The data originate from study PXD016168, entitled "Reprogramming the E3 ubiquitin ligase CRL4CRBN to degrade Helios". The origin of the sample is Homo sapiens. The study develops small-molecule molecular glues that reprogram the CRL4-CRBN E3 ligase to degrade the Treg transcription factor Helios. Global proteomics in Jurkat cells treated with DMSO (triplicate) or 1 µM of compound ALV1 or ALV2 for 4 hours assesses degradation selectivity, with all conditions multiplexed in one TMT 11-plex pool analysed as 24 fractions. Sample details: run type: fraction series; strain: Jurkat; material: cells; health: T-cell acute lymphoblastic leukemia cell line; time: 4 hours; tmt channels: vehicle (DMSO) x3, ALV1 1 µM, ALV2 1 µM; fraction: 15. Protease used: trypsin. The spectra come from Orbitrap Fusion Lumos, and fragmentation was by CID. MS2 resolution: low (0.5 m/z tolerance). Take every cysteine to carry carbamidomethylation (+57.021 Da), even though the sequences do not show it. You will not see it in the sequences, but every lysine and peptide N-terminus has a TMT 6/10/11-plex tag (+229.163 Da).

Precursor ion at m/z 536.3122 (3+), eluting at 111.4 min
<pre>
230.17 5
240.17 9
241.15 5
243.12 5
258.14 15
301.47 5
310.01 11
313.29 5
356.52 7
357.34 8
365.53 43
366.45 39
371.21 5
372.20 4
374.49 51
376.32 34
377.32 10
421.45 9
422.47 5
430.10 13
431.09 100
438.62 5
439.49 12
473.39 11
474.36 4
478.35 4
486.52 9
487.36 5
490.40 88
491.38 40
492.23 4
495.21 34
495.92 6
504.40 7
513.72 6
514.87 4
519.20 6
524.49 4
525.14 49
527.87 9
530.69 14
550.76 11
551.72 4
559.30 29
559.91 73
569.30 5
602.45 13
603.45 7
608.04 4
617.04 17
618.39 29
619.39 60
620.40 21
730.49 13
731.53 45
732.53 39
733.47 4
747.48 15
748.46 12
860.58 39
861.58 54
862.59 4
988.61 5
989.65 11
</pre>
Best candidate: IFQLEQENK
Est. probability: 99%
Error: +1.0 ppm
Intensity explained: 52%
Backbone bonds with an ion: 5 of 8
From protein: FGFR1 oncogene partner 2 (FGFR1OP2, Q9NVK5)
Position in protein: 204-212
Precursor neutral mass: 1605.915 Da
Order taken from the database: I1-Q3, E7-N8
Peaks accounted for: b(4)-H2O 2+ 357.34 | y(4) 2+ 374.49 | y(1) 376.32 | y(1) iso1 377.32 | b(5) 2+ 431.09 | y(2)-NH3 or b(2)-NH3 473.39 | y(2) or b(2) 490.40 | y(6) 2+ or b(6) 2+ 495.21 | parent-H2O 3+ 530.69 | y(7) 2+ or b(7) 2+ 559.30 | y(3)-NH3 602.45 | y(3)-NH3 iso1 603.45 | b(3) 618.39 | y(3) 619.39 | y(3) iso1 620.40 | y(4)-NH3 730.49 | b(4) 731.53 | y(4) 747.48 | b(5) 860.58 | b(6) 988.61 | y(6) 989.65